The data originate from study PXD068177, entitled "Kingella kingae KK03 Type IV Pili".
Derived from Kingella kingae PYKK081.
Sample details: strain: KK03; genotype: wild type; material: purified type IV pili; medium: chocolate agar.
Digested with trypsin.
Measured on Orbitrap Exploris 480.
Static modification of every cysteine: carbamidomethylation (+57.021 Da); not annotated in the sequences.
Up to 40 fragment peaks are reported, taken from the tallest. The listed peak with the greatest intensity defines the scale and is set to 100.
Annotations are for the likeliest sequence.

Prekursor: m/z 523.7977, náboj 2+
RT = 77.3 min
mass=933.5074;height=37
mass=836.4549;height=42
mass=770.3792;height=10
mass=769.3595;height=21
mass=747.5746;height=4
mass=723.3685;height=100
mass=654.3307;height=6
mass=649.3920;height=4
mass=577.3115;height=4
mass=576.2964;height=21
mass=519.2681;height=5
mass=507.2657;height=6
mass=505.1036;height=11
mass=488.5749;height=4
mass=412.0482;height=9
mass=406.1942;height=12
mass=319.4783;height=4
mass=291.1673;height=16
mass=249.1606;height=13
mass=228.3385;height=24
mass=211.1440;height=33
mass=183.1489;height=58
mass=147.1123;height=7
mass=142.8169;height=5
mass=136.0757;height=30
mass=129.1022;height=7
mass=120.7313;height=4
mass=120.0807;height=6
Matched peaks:
147.1123,y(1) +K
291.1673,y(3) +GS
406.1942,y(4) +D
576.2964,y(6) +GI
723.3685,y(7) +F
836.4549,y(8) +I
933.5074,y(9) +P
211.1440,b(2) +LP
129.1022,y(1)-H2O
183.1489,a(2)
120.0807,F immonium
Ranked matches:
1. LPIFGIDGSK	secure
Elemental formula: C49H79N11O14; Precursor mass error: +0.0 ppm; Intensity explained: 67%; Bonds covered: 7 of 9; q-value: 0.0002; Protein's organism: Kingella kingae; Residues the ladder does not order: G5-I6, G8-S9